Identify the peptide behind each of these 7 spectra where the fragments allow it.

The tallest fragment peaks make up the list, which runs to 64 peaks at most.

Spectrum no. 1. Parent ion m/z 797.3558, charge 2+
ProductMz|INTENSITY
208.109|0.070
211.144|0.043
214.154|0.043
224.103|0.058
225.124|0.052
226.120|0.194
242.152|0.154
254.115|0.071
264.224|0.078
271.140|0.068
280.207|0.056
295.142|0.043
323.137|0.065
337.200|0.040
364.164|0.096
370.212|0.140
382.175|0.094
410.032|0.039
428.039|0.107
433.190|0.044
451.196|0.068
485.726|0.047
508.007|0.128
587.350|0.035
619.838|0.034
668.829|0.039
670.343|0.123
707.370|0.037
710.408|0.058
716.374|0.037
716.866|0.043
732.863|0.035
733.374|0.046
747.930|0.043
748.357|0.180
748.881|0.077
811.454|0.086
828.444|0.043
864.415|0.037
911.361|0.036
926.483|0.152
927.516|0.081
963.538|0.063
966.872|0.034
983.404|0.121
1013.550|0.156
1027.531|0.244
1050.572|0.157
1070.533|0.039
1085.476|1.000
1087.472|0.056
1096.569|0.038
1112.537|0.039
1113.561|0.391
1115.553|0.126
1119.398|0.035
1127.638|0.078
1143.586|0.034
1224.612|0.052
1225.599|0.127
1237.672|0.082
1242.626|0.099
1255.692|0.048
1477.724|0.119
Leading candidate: SS(+79.97)PQSTDTAM(+15.99)DLLK(+4.03), weak / S(+79.97)SPQSTDTAM(+15.99)DLLK(+4.03), weak
The peaks do not settle the modification site.
Source protein: HMG domain-containing protein 4 (HMGXB4, Q9UGU5)
Observed mass: 1592.697 Da
Peak identities under the best match: 254.115 [b3-H3PO4], 264.224 [y2], 382.175 [b4-H3PO4], 670.343 [y12²⁺], 710.408 [y6], 811.454 [y7], 926.483 [y8], 963.538 [y9-CH4SO], 1027.531 [y9], 1050.572 [y10-CH4SO], 1224.612 [y11-H2O], 1225.599 [y11-NH3], 1242.626 [y11]

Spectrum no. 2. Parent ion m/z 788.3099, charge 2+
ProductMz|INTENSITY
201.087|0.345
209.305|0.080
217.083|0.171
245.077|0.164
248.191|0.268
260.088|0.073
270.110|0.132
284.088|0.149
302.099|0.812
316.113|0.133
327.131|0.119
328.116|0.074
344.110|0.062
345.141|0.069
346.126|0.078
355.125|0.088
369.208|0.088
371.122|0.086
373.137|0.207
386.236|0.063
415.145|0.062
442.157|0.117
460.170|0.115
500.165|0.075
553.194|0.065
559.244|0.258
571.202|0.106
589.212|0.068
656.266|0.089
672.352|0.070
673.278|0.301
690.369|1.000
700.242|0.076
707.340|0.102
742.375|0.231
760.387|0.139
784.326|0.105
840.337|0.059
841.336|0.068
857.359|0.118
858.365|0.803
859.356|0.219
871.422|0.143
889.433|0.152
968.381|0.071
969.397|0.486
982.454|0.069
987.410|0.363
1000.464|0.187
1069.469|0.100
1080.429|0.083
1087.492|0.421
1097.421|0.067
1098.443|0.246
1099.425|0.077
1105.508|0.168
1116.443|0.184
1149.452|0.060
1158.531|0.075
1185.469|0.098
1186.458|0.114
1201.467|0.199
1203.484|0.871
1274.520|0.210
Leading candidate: GDEASEEGQNGSS(+79.97)PK(+4.03), strong / GDEASEEGQNGS(+79.97)SPK(+4.03), very weak
The peaks do not settle the modification site.
Mods: phosphorylation on S13 and a SILAC label on K15
Monoisotopic mass: 1574.6035 Da
Source protein: Alpha-adducin (ADD1, P35611)
Observed mass: 1574.605 Da
Order not shown by the fragments: G1-E3, G8-N10, G11-S13, P14-K15
Peak identities under the best match: 201.087 [internal-EA], 217.083 [internal-SE], 245.077 [internal-DE], 248.191 [y2], 284.088 [b3-H2O], 302.099 [b3], 316.113 [internal-DEA], 328.116 [internal-SEE-H2O], 345.141 [a4], 346.126 [internal-SEE], 355.125 [b4-H2O], 373.137 [b4], 442.157 [b5-H2O], 460.170 [b5], 559.244 [y5], 571.202 [b6-H2O], 589.212 [b6], 656.266 [y6-NH3], 700.242 [b7-H2O], 760.387 [y8-H3PO4], 784.326 [y7-NH3], 841.336 [y8-NH3], 858.365 [y8], 889.433 [y9-H3PO4], 969.397 [y9-H2O], 987.410 [y9], 1098.443 [y10-H2O], 1099.425 [y10-NH3], 1105.508 [y11-H3PO4], 1116.443 [y10], 1185.469 [y11-H2O], 1186.458 [y11-NH3], 1203.484 [y11], 1274.520 [y12]

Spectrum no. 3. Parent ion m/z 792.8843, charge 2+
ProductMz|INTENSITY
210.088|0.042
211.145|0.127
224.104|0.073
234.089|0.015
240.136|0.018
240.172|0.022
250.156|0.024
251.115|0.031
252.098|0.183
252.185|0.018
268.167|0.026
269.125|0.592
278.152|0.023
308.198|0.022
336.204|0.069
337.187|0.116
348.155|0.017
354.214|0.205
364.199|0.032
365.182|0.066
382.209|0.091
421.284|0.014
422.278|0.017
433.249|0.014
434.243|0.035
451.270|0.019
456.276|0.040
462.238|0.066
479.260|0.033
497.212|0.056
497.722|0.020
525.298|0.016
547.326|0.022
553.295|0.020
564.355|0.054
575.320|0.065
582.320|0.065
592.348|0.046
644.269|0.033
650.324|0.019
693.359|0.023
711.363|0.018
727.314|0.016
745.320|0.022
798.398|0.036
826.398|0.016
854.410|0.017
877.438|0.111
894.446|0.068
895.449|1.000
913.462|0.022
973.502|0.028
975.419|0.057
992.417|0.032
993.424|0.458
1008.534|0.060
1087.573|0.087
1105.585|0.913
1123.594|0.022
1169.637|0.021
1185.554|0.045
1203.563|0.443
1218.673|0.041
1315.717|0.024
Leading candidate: NGPLPIPSEGS(+79.97)GFTK(+4.03), very strong
Mods: phosphorylation on S11 and a SILAC label on K15
Monoisotopic mass: 1583.7534 Da
Source protein: Proteasome adapter and scaffold protein ECM29 (ECPAS, Q5VYK3)
Observed mass: 1583.754 Da
Order not shown by the fragments: N1-P3, P7-S11, G12-F13, T14-K15
Peak identities: 211.145 [internal-PL], 251.115 [b3-H2O], 252.098 [b3-NH3], 252.185 [y2], 268.167 [internal-GPL], 269.125 [b3], 308.198 [internal-PLP], 354.214 [a4], 364.199 [b4-H2O], 365.182 [b4-NH3], 382.209 [b4], 421.284 [internal-PLPI], 451.270 [a5], 456.276 [y4], 462.238 [b5-NH3], 479.260 [b5], 497.212 [y9²⁺], 525.298 [y5-H3PO4], 553.295 [y11-H3PO4²⁺], 564.355 [a6], 575.320 [b6-NH3], 582.320 [y6-H3PO4], 592.348 [b6], 711.363 [y7-H3PO4], 798.398 [y8-H3PO4], 895.449 [y9-H3PO4], 975.419 [y9-H2O], 993.424 [y9], 1008.534 [y10-H3PO4], 1105.585 [y11-H3PO4], 1185.554 [y11-H2O], 1203.563 [y11], 1218.673 [y12-H3PO4], 1315.717 [y13-H3PO4]

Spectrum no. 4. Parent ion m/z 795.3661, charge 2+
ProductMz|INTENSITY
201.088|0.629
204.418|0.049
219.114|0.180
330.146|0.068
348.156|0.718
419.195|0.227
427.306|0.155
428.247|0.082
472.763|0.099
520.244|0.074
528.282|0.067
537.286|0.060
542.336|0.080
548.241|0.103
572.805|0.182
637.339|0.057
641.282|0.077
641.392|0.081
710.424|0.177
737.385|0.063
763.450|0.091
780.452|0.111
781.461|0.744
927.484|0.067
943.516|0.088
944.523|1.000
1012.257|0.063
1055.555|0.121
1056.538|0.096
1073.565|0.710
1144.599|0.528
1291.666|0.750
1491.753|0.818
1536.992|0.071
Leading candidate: AEFAEYAS(+79.97)VDR(+6.02)NK(+4.03), very strong
Mods: phosphorylation on S8, a heavy SILAC label on R11 and a SILAC label on K13
Monoisotopic mass: 1588.7168 Da
Source protein: Phosphoprotein associated with glycosphingolipid-enriched microdomains 1 (PAG1, Q9NWQ8)
Observed mass: 1588.718 Da
Order not shown by the fragments: A1-E2, Y6-S8, R11-K13
Peak identities: 201.088 [b2], 219.114 [internal-FA], 330.146 [b3-H2O], 348.156 [b3], 419.195 [b4], 427.306 [y3], 472.763 [y8-H3PO4²⁺], 520.244 [a5], 537.286 [y9-H3PO4²⁺], 542.336 [y4], 548.241 [b5], 572.805 [y10-H3PO4²⁺], 641.392 [y5], 710.424 [y6-H3PO4], 781.461 [y7-H3PO4], 944.523 [y8-H3PO4], 1073.565 [y9-H3PO4], 1144.599 [y10-H3PO4], 1291.666 [y11-H3PO4]

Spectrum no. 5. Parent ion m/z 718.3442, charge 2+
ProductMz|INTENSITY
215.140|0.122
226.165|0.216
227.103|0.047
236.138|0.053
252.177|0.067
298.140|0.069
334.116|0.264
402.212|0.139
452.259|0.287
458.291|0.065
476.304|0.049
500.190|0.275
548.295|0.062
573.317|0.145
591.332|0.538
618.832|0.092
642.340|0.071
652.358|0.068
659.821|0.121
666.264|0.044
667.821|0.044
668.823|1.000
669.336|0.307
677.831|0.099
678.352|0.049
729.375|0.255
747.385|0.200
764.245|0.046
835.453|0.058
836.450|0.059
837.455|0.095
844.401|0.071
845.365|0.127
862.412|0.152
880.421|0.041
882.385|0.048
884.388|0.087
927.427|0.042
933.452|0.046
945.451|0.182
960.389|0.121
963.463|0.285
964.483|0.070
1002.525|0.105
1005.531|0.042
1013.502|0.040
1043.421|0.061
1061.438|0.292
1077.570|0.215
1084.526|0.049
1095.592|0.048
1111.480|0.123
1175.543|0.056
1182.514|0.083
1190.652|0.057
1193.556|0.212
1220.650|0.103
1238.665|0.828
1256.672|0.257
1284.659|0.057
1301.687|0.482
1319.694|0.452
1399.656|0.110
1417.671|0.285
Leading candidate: ELK(+4.03)TDSS(+79.97)PNQAR(+6.02), strong
Mods: a SILAC label on K3, phosphorylation on S7 and a heavy SILAC label on R12
Monoisotopic mass: 1434.6749 Da
Source protein: Polypyrimidine tract-binding protein 1 (PTBP1, P26599)
Observed mass: 1434.674 Da
Order not shown by the fragments: E1-L2, P8-Q10, A11-R12
Peak identities: 215.140 [a2], 252.177 [y2], 458.291 [b4-H2O], 476.304 [b4], 548.295 [y10-H3PO4²⁺], 573.317 [b5-H2O], 591.332 [b5], 678.352 [b6], 747.385 [b7-H3PO4], 845.365 [b7], 862.412 [y8-H3PO4], 960.389 [y8], 963.463 [y9-H3PO4], 1043.421 [y9-H2O], 1061.438 [y9], 1095.592 [y10-H3PO4], 1175.543 [y10-H2O], 1193.556 [y10]

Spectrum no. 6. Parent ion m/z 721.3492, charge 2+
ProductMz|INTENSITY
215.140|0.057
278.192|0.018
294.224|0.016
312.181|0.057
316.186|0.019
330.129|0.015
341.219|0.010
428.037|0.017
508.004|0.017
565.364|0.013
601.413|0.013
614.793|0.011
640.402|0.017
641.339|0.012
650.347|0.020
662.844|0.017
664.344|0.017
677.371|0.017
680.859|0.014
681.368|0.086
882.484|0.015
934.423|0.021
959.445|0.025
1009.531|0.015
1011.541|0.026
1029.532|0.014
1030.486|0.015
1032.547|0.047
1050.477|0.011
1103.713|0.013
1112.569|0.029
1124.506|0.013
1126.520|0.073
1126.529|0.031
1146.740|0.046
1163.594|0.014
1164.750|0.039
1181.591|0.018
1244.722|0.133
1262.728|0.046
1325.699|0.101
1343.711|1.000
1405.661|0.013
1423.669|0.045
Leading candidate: R(+6.02)S(+79.97)TETGIAVEMR(+6.02), weak / R(+6.02)S(+79.97)TETGLAVEMR(+6.02), weak
The sequence fits with Ile and with Leu.
Observed mass: 1440.684 Da
Peak identities under the best match: 312.181 [y2], 330.129 [b2], 882.484 [y8], 1032.547 [b10-H3PO4], 1112.569 [y10], 1163.594 [b11-H3PO4], 1181.591 [y11-H3PO4]

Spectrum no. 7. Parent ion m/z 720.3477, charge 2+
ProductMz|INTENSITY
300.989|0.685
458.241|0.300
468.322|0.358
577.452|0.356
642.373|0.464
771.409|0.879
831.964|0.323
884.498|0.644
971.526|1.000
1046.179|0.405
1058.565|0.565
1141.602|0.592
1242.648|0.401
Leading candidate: SLT(+79.97)SSLENIFSR(+6.02), moderate / S(+79.97)LTSSLENIFSR(+6.02), very weak
The peaks do not settle the modification site.
Source protein: TBC1 domain family member 4 (TBC1D4, O60343)
Observed mass: 1438.681 Da
Peak identities under the best match: 642.373 [y5], 771.409 [y6], 884.498 [y7], 971.526 [y8], 1058.565 [y9], 1141.602 [y10-H3PO4]

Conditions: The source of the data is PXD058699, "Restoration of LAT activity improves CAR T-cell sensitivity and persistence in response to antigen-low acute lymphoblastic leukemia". The biological source of the sample is Homo sapiens. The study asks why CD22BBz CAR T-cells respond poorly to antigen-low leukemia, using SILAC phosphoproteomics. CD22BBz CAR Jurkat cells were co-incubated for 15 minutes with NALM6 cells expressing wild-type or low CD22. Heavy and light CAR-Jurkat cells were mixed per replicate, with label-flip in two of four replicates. Digested with trypsin. The mass spectrometer used for acquisition was Q Exactive HF-X. The peak lists were processed by MaxQuant, which moves fragments of known charge to their 1+ m/z.